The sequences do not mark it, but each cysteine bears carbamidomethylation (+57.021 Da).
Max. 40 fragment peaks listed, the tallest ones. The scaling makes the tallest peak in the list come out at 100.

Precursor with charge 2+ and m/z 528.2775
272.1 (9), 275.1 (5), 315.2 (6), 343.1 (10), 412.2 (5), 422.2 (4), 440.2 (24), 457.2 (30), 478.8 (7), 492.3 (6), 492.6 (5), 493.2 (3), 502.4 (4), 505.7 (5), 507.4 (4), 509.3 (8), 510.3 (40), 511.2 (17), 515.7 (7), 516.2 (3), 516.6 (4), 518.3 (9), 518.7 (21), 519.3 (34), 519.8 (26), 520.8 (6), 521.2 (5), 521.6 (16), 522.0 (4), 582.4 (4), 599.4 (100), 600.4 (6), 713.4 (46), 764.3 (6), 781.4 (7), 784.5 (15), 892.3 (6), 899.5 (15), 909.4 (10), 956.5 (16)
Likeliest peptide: VGDANPNLQK
Estimated confidence: 99%
Mods: none
Molecular formula: C44H74N14O16
Mass error: -0.3 ppm
Explained intensity: 64%
Bonds covered: 8 of 9
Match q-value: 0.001
Observed mass: 1054.540 Da
Order not fixed by the main ion series: N7-L8
Ion assignments:
272.1 9 b3
275.1 5 y2
315.2 6 a4
343.1 10 b4
412.2 5 ?
422.2 4 ?
440.2 24 b5-NH3
457.2 30 b5
478.8 7 y9^2
492.3 6 ?
492.6 5 ?
493.2 3 ?
502.4 4 y4
505.7 5 ?
507.4 4 ?
509.3 8 ?
510.3 40 ?
511.2 17 ?
515.7 7 ?
516.2 3 ?
516.6 4 ?
518.3 9 ?
518.7 21 ?
519.3 34 parent-H2O^2
519.8 26 ?
520.8 6 ?
521.2 5 ?
521.6 16 ?
522.0 4 ?
582.4 4 y5-NH3
599.4 100 y5
600.4 6 y5 isotope
713.4 46 y6
764.3 6 b8-NH3
781.4 7 b8
784.5 15 y7
892.3 6 b9-NH3
899.5 15 y8
909.4 10 b9
956.5 16 y9

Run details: Chloroform/methanol/water homogenization, SDS-PAGE, each lane cut into 10 sections, in-gel DTT/iodoacetamide reduction-alkylation and trypsin digestion; nanoLC C18 PepMap 90 min gradient, Orbitrap Fusion, ion-trap CID MS2 top-speed. Cleaved with trypsin. Fragment m/z values are accurate only to about 0.5.